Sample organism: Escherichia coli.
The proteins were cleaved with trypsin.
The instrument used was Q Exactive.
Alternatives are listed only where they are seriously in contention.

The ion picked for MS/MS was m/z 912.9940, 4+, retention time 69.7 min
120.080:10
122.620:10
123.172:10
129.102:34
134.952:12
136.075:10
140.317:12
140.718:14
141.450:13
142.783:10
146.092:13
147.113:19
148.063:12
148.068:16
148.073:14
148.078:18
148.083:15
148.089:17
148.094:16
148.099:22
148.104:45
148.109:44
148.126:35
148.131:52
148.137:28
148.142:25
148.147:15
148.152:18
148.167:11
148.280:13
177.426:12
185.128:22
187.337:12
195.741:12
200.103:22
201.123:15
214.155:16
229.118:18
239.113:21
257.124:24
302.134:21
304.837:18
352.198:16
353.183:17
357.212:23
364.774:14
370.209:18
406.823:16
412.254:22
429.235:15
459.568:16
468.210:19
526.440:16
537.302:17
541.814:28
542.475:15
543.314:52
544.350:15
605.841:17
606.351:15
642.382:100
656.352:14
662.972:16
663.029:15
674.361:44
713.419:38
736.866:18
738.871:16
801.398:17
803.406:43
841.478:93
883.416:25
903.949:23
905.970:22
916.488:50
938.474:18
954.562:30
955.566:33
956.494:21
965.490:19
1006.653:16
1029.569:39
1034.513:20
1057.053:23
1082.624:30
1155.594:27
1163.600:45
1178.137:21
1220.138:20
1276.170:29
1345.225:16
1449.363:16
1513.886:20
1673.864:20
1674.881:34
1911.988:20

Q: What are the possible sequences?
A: KTEALVAQIQQIDVTVTHTETEALLLEHNYIK [0.99]

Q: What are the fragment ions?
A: y1-H2O 129.102, Y immonium 136.075, y1 147.113, internal TEA 302.134, b7^2+ 357.212, internal QIQ 370.209, internal LVAQ 412.254, internal IDVT 429.235, y4 537.302, b10^2+ 541.814, b5 543.314, b11^2+ 605.841, b6 642.382, y5 674.361, b7 713.419, y6 803.406, b8 841.478, y15^2+ 905.970, y7 916.488, b9 954.562, b9 isotope 955.566, y16^2+ 956.494, y8 1029.569, b10 1082.624, y20^2+ 1163.600, y21^2+ 1220.138, y14 1673.864, y14 isotope 1674.881, y16 1911.988